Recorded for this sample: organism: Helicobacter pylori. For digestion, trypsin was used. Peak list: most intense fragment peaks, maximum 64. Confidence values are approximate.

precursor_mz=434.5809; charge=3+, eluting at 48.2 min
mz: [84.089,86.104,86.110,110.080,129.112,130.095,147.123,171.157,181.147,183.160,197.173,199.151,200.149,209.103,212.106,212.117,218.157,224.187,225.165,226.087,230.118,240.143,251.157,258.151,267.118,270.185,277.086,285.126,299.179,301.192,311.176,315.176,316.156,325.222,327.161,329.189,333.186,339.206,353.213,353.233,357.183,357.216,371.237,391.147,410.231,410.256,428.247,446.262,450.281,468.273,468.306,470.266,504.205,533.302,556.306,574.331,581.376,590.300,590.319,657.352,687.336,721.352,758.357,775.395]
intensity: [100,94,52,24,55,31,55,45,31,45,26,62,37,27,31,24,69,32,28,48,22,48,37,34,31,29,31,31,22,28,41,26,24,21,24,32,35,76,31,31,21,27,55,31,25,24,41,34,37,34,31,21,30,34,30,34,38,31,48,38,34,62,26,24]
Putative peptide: VVASAVANGSLDAK (99%)
Mods: none
Elemental formula: C55H96N16O20
Mass error: +17.0 ppm
Intensity explained: 18%
Cleavages seen: 7 of 13
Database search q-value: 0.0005
Source protein: Large ribosomal subunit protein uL22 (rplV, P56047)
Residues: 49-62
Taxon: Helicobacter pylori
Residues the ladder does not order: V1-A3, A7-N8, L11-K14
Peak annotations: y5-H2O++ at 258.15 | b3 at 270.19 | y3-NH3 at 316.16 | b4-H2O at 339.21 | b4 at 357.22 | b5 at 428.25 | y4 at 446.26 | y5 at 533.30 | y6 at 590.32 | y7-NH3 at 687.34 | y8-NH3 at 758.36 | y8 at 775.40